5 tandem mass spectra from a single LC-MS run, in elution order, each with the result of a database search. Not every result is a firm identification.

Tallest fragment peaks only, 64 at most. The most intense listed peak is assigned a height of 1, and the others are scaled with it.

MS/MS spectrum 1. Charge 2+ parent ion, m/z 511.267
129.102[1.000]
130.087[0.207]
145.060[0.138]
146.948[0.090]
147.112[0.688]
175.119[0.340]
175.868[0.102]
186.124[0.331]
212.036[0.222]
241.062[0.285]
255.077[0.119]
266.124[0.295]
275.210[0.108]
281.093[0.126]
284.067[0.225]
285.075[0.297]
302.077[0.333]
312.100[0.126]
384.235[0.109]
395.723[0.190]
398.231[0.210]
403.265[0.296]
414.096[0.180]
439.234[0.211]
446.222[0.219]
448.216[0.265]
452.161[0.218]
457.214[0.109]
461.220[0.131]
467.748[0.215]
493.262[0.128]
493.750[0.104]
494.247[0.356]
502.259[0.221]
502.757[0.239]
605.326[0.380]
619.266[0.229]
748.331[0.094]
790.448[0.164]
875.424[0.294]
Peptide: SGSGKSDAGKK - 95%
Monoisotopic mass: 1020.5200 Da; Source protein: High mobility group protein B2 (A0A8P4G850); Taxon: Dicentrarchus labrax
Interpreted peaks:
- 129.102: y1-H2O
- 130.087: y1-NH3
- 145.060: b2
- 147.112: y1
- 275.210: y2
- 395.723: y8++
- 403.265: y4
- 439.234: y9++
- 467.748: y10++
- 502.259: p-H2O++
- 502.757: p-NH3++
- 605.326: y6
- 619.266: b7
- 790.448: y8
- 875.424: b10

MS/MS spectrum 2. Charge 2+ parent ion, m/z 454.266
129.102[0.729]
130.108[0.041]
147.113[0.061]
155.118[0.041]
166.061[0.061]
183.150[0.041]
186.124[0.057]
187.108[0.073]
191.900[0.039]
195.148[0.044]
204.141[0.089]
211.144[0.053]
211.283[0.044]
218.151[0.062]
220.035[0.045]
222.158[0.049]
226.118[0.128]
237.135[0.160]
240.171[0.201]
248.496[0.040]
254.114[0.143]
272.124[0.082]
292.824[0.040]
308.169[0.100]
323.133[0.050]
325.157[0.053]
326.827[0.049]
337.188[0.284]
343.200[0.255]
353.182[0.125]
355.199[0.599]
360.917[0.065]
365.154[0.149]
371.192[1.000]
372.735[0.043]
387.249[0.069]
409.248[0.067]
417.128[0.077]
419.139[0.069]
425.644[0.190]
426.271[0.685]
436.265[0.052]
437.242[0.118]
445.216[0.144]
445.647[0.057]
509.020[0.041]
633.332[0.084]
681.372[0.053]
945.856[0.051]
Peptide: no peptide assigned

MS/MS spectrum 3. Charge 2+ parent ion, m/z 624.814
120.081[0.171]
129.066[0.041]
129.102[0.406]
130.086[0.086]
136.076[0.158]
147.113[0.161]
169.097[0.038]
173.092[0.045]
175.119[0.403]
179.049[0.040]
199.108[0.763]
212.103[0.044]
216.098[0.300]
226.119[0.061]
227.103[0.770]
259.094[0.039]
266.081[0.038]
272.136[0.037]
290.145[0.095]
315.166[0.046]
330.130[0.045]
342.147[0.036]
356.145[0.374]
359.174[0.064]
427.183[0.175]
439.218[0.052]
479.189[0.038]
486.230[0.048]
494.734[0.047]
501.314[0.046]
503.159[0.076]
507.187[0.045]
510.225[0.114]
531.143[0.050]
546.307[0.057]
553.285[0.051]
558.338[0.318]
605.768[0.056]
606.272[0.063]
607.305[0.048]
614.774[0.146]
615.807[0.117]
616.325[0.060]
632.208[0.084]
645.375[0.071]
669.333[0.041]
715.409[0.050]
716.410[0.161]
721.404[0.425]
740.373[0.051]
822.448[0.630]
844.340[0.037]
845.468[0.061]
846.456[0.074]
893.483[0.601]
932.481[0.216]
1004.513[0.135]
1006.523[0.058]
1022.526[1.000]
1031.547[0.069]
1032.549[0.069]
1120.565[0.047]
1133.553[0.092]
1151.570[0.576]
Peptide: not identified

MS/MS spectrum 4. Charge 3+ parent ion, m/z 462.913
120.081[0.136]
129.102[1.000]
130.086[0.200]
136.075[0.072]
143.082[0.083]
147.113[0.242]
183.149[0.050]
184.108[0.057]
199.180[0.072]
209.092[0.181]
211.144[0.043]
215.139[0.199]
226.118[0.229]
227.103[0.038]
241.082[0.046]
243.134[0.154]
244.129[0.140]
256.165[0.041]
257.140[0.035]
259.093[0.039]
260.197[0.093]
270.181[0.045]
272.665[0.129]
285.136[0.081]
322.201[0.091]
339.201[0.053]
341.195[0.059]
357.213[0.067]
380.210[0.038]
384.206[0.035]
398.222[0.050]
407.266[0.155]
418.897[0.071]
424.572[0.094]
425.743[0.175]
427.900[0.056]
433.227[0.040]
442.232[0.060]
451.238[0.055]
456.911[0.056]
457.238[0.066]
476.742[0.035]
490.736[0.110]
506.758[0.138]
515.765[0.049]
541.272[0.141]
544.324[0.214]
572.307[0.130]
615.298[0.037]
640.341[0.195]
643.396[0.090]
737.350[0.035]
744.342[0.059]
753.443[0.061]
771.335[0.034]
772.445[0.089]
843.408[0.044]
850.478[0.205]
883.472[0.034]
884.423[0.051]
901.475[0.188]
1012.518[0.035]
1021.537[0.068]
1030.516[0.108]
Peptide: (-17.03)-QKLAAMKEEDLK - 25%; SGVPQSTQRGELK - 10%
More than one sequence is compatible with the scan.
Interpreted peaks, assuming the first:
- 129.102: y1-H2O
- 130.086: y1-NH3
- 147.113: y1
- 260.197: y2
- 357.213: y3-H2O
- 433.227: b8-H2O++
- 442.232: b8++
- 456.911: p-H2O+++
- 457.238: p-NH3+++
- 506.758: b9++
- 615.298: y5-H2O
- 883.472: b8
- 1012.518: b9

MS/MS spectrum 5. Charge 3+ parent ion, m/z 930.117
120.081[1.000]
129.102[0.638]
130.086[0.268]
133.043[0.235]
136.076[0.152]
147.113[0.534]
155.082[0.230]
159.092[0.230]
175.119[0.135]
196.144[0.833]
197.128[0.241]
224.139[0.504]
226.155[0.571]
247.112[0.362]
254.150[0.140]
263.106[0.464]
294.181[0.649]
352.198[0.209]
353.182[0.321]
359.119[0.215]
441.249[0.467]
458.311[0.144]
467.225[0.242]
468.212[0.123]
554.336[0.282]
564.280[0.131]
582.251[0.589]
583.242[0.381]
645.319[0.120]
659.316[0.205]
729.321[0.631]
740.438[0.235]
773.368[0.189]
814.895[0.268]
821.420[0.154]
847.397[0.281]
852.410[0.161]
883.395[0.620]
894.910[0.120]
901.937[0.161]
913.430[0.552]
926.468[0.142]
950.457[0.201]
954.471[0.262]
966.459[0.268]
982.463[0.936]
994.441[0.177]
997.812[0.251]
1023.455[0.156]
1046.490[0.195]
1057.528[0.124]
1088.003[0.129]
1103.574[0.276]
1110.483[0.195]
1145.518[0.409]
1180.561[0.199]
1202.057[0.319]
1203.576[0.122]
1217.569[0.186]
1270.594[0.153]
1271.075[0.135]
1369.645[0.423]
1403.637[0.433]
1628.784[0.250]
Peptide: no reliable match

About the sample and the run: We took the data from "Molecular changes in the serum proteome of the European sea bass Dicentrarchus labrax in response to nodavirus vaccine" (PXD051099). The sample is from Dicentrarchus labrax. Serum proteins run briefly into SDS-PAGE, excised as a single band, trypsin digested; peptides separated by reverse-phase nanoLC (Vanquish Neo) and analysed label-free on an Orbitrap Exploris 480. Experimental condition: material: blood serum. Enzymatic digestion was performed using trypsin. Measurements were performed with Orbitrap Exploris 480 as the instrument.